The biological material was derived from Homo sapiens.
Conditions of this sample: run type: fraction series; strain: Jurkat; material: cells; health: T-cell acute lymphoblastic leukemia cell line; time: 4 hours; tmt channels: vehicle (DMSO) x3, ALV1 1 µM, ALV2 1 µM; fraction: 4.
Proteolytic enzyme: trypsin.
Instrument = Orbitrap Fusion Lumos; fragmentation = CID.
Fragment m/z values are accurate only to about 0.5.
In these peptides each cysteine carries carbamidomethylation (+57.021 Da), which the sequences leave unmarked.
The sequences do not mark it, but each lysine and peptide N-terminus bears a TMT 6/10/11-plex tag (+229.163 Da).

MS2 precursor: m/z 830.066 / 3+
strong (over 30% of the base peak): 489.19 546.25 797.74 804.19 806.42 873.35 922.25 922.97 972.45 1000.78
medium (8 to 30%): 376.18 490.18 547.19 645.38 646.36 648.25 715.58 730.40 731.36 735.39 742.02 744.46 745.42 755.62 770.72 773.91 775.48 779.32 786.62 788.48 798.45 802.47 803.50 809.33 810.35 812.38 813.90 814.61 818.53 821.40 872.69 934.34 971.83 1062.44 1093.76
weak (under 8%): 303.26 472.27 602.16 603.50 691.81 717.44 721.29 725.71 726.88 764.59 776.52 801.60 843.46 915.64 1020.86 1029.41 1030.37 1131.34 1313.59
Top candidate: IEACACQSYFDAVVVGGEQR
Match confidence: 99%
Modifications: only the fixed ones; Formula: C103[13C]4H167N28[15N]O35S2; Explained intensity: 42%; Backbone bonds with an ion: 9 of 19; Protein: N-acylneuraminate-9-phosphatase (NANP, Q8TBE9); Organism: Homo sapiens; Neutral mass: 2487.176 Da; Residues whose order the peaks leave open: I1-C6, S8-F10, D11-A12, G17-E18, Q19-R20
Ion assignments: 873.35: b13++; 972.45: b15++; 546.25: y5; 922.25: b14++; 489.19: y4; 1000.78: b16++; 645.38: y6; 744.46: y7; 547.19: y5 isotope; 730.40: b10++; 814.61: b12-H2O++; 1062.44: b7; 934.34: b6; 490.18: y4 isotope; 1093.76: b18++; 843.46: y8; 721.29: b10-H2O++; 303.26: y2